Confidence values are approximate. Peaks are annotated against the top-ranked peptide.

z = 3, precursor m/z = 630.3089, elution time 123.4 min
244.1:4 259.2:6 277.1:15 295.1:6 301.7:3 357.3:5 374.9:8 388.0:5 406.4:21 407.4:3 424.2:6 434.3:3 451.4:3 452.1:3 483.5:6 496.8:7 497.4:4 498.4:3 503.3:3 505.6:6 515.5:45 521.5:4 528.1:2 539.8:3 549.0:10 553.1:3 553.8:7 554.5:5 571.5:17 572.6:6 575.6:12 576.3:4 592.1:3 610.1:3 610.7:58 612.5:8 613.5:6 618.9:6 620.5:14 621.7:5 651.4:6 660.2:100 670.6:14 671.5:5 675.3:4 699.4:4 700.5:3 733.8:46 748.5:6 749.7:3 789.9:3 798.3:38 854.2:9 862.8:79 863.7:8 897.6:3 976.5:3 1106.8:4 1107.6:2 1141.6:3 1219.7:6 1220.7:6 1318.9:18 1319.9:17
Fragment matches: 424.2 -> y3 +EEF, 571.5 -> y4 +F, 670.6 -> y5 +V, 897.6 -> y7 +NL, 1141.6 -> y9 +DE, 521.5 -> b2 +(+304.21)-ES, 620.5 -> b3 +V, 748.5 -> b4 +Q, 1106.8 -> b7 +DEN, 1219.7 -> b8 +L, 610.7 -> b8++, 1318.9 -> b9 +V, 660.2 -> b9++, 733.8 -> b10++ +F, 798.3 -> b11++ +E, 862.8 -> b12++ +E, 406.4 -> a1 or y3-H2O, 572.6 -> y4 13C, 621.7 -> b3 13C, 671.5 -> y5 13C, 749.7 -> b4 13C, 1107.6 -> b7 13C, 1220.7 -> b8 13C, 1319.9 -> b9 13C
Best match: (+304.21)-ESVQDENLVFEEF (prob. 0.99)
PTMs: a TMTpro tag on the N-terminus; Calculated monoisotopic mass: 1887.9063 Da; Explained intensity: 66%; Backbone bonds with an ion: 10 of 12; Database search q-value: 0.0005; Protein: S-arrestin (Sag, P20443); Precursor neutral mass: 1887.905 Da; Order not fixed by the main ion series: E1-S2, D5-E6

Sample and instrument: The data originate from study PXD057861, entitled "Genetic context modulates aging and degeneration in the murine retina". This sample is of Mus musculus origin. The digest was prepared with trypsin. Instrument used: Orbitrap Eclipse. Fragmentation used: CID. MS2 resolution: low (0.5 m/z tolerance).